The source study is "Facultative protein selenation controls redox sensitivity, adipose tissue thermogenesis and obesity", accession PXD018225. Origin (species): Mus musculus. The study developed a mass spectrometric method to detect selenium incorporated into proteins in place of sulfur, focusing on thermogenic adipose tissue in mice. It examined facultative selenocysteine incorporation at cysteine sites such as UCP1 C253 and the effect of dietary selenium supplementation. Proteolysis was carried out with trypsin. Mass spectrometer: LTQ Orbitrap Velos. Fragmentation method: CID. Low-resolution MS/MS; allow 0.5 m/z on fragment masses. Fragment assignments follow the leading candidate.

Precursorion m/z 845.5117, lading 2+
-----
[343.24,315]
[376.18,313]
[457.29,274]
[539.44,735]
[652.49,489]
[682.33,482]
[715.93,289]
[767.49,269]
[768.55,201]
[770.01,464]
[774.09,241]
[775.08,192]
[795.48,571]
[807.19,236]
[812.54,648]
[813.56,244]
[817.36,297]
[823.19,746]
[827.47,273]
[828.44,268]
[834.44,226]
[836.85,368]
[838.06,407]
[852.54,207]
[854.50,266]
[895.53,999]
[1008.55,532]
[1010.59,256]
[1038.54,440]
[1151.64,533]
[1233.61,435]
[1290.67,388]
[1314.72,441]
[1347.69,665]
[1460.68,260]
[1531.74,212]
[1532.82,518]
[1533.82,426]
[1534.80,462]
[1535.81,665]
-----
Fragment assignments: 895.53 [y5], 539.44 [y2], 1347.69 [y10], 795.48 [b6], 1151.64 [b9], 1008.55 [y6], 652.49 [y3], 682.33 [b5], 1314.72 [b10], 1038.54 [b8], 1233.61 [y8], 1290.67 [y9], 343.24 [b1], 376.18 [y1], 457.29 [b3], 767.49 [a6], 1010.59 [a8], 834.44 [b7-H2O], 852.54 [b7]
Top candidate: (+229.16)-LGGPQLGWLYK(+229.16) (firm)
Modified residues: a TMT 6/10/11-plex tag on the N-terminus and a TMT 6/10/11-plex tag on K11 | Calculated mass: 1689.0020 Da | Error: +4.1 ppm | Backbone bonds with an ion: 9 of 10 | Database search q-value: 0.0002 | Species: Mus musculus | Neutral mass: 1689.009 Da | Residues the ladder does not order: P4-Q5